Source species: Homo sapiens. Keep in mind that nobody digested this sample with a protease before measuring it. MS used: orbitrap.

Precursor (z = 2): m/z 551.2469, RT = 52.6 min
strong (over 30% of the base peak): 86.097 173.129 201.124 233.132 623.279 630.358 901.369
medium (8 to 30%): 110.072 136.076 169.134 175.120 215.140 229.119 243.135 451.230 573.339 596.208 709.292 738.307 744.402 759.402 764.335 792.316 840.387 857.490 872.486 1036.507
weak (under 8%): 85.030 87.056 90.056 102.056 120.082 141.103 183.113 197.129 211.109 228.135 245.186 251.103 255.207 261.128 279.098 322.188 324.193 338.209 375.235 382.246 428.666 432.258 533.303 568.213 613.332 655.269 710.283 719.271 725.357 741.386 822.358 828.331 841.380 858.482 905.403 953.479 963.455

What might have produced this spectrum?
1) SIYDGDEFR (confidence 0.99)

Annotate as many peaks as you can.
86.10,imm(L/I)
102.06,imm(E)
120.08,imm(F)
136.08,imm(Y)
173.13,a_2
175.12,y_1
183.11,b_2-H2O
201.12,b_2
251.10,internal YD-CO
279.10,internal YD
322.19,y_2
451.23,y_3
623.28,y_5
738.31,y_6
901.37,y_7
Probably co-isolated: M[Oxidation]LDDNNHLI [z=2] - y_2 245.19, b_2 261.13, y_3 382.25, b_6 719.27, y_6 725.36, y_7 840.39